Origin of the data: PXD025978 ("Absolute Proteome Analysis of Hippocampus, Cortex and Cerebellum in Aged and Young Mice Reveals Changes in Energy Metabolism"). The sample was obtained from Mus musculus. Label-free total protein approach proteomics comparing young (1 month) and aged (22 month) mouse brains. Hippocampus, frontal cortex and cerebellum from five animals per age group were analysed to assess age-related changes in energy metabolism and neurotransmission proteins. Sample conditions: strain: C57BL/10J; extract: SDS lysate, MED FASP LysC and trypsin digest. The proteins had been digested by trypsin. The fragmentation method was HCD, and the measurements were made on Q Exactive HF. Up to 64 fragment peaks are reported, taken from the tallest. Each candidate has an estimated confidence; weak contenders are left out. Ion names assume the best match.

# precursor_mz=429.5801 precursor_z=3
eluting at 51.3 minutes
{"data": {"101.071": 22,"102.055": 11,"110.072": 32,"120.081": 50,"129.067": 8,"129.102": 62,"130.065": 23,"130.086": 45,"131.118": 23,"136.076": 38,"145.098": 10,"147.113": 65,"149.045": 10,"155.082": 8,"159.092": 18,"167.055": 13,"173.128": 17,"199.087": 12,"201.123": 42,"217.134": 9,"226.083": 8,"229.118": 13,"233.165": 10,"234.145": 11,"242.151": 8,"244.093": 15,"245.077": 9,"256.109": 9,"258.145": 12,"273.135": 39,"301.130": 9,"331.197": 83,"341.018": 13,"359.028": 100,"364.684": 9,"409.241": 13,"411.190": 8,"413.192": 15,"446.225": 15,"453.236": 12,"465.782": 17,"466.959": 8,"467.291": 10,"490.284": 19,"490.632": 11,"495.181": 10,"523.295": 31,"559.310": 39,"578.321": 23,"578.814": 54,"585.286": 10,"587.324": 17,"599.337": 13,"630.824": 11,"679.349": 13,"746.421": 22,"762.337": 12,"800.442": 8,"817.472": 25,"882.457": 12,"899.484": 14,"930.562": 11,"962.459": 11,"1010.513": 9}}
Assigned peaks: y1 +K at 147.113, y7 at 817.472, y7++ at 409.241, y8 +L at 930.562, y8++ at 465.782, y9++ +D at 523.295, y10++ +Q at 587.324, b2 +IQ at 242.151, y1-H2O at 129.102, y1-NH3 at 130.086, y2-NH3 at 258.145, y7-NH3 at 800.442, y10-H2O++ at 578.321, y10-NH3++ at 578.814, b4-NH3 at 453.236, imm(Q) at 101.071
Best match: IQDLAIRCVQK (confidence 0.99)
Modified residues: none
Explained intensity: 32%
Backbone bonds with an ion: 5 of 10
Protein's organism: Mus musculus
Residues the ladder does not order: A5-Q10